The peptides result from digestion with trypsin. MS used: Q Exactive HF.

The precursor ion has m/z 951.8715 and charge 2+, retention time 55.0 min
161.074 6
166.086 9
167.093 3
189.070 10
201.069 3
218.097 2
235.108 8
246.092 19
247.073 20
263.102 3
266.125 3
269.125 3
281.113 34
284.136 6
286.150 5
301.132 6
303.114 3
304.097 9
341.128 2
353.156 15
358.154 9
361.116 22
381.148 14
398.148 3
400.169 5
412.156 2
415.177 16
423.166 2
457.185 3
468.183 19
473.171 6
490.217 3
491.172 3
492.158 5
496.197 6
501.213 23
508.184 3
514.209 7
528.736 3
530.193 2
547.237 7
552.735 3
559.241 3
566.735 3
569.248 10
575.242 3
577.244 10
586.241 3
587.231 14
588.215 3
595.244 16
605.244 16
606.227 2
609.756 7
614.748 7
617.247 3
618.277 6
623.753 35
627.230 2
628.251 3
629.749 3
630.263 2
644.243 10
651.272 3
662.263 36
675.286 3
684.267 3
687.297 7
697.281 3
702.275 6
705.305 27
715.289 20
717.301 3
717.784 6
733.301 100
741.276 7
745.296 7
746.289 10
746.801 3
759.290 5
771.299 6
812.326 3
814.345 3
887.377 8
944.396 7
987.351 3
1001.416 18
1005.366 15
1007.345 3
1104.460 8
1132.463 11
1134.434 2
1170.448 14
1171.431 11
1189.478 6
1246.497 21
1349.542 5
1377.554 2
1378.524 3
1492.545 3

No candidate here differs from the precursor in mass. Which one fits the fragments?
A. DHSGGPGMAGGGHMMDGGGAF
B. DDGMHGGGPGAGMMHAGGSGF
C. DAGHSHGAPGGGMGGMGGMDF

Choice C (DAGHSHGAPGGGMGGMGGMDF). Matched b and y fragment ions: 1 for A, 1 for B and 22 for C.

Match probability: 0.99
Peaks accounted for: y1 +F = 166.086, y2 +D = 281.113, y3 +M = 412.156, y13 = 1170.448, b4 = 381.148, b5 +S = 468.183, b6 +H = 605.244, b7 +G = 662.263, b8 +A = 733.301, b10 +PG = 887.377, b11 +G = 944.396, b12 +G = 1001.416, b12(2+) = 501.213, b13 +M = 1132.463, b13(2+) = 566.735, b14 +G = 1189.478, b14(2+) = 595.244, b15 +G = 1246.497, b15(2+) = 623.753, b16 +M = 1377.554, b17(2+) +G = 717.784, b18(2+) +G = 746.289, y2-H2O = 263.102, y5-H2O = 508.184, b6-H2O = 587.231, b8-H2O = 715.289, b14-H2O(2+) = 586.241, b15-H2O(2+) = 614.748, a4 = 353.156, a6 = 577.244, a8 = 705.305, a13 = 1104.460, a16 = 1349.542, internal GM-CO = 161.074, internal GM = 189.070, internal GGM = 246.092, internal MD = 247.073, internal AGH = 266.125, internal PGGG = 269.125, internal GGGM = 303.114, internal GMD = 304.097, internal GGMD = 361.116, internal PGGGMG = 457.185